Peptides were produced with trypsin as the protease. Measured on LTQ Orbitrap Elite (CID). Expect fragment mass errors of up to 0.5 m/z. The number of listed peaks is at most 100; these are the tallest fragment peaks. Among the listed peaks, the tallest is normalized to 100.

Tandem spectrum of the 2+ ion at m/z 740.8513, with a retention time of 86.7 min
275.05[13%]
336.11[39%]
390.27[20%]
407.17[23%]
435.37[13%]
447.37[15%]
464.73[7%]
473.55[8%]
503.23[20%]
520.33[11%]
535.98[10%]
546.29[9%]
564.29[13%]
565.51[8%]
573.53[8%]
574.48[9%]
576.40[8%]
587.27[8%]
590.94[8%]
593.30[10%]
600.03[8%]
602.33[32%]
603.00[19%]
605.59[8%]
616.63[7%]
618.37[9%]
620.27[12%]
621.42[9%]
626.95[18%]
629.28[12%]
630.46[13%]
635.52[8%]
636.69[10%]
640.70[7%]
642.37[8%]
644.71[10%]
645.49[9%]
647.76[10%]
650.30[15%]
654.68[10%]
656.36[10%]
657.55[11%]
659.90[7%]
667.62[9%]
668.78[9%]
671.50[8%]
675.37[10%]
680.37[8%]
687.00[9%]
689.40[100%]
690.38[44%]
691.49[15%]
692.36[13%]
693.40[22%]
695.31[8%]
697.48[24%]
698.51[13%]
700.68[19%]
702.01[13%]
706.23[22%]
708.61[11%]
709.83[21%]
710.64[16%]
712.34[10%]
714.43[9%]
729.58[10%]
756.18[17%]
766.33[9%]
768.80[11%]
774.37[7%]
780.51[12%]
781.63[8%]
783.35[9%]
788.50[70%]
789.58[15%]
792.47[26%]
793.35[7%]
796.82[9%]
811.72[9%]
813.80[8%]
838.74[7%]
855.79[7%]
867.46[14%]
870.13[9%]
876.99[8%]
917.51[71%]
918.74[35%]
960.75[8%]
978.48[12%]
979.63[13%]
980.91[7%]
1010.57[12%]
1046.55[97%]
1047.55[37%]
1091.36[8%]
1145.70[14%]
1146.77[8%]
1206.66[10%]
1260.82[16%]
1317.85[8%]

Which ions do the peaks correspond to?
390.27 -> y4, 503.23 -> y5, 689.40 -> y6, 788.50 -> y7, 917.51 -> y8, 1046.55 -> y9, 1145.70 -> y10, 573.53 -> y10++, 336.11 -> b3, 435.37 -> b4, 564.29 -> b5, 693.40 -> b6, 792.47 -> b7, 978.48 -> b8, 1206.66 -> b10, 671.50 -> y6-H2O, 546.29 -> b5-H2O, 675.37 -> b6-H2O, 774.37 -> b7-H2O, 407.17 -> a4, 690.38 -> y6 M+1, 789.58 -> y7 M+1, 793.35 -> b7 M+1, 1047.55 -> y9 M+1, 1146.77 -> y10 M+1

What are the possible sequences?
YGDVEEVWLDGAK
Match probability: 0.99
Runners-up: none in contention

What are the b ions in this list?
b3, b4, b5, b6, b7, b8 and b10.

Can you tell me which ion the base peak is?
The annotation at m/z 689.40 is y6, which stands for the last 6 residues (WLDGAK), charge 1+.

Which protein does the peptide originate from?
alpha-L-fucosidase (LOC123054188, A0A3B6DL75, Triticum aestivum), residues 183 to 195; it is shared, with other genes numbering 2.